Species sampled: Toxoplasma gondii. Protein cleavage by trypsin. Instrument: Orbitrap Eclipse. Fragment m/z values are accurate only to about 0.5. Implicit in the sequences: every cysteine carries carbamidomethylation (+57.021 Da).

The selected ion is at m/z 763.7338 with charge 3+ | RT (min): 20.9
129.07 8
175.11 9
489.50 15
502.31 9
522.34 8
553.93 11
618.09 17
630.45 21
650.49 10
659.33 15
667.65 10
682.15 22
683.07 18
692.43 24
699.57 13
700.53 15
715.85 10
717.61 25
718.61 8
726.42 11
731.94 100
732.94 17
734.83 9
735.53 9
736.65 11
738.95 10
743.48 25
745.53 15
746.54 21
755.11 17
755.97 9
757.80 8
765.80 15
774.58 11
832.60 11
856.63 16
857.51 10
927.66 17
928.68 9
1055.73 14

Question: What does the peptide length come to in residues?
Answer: It has 19 residues.

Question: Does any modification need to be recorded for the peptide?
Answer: Nope.

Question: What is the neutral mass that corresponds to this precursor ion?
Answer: Take the m/z, subtract 1.00728, multiply what remains by 3, and you get 2288.180 Da.

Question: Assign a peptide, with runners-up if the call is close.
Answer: LRDHQQAQEQQALLQQQAR, probability 99%

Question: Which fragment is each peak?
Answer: 175.11 (y1); 489.50 (b8^2); 502.31 (y4); 522.34 (b4); 553.93 (b9^2); 618.09 (b10^2); 630.45 (y5); 650.49 (b5); 682.15 (b11^2 or b17^3); 717.61 (b12^2); 726.42 (y18^3 or y6-NH3); 743.48 (y6); 757.80 (prec-H2O^3); 832.60 (b7-NH3); 856.63 (y7); 857.51 (y7 isotope); 927.66 (y8); 928.68 (y8 isotope); 1055.73 (y9)

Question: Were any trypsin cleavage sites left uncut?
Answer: The sequence shows 1: after R2.

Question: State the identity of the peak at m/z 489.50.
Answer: The peak at m/z 489.50 is the ion b8^2, which here means the first 8 residues (LRDHQQAQ), charge 2+.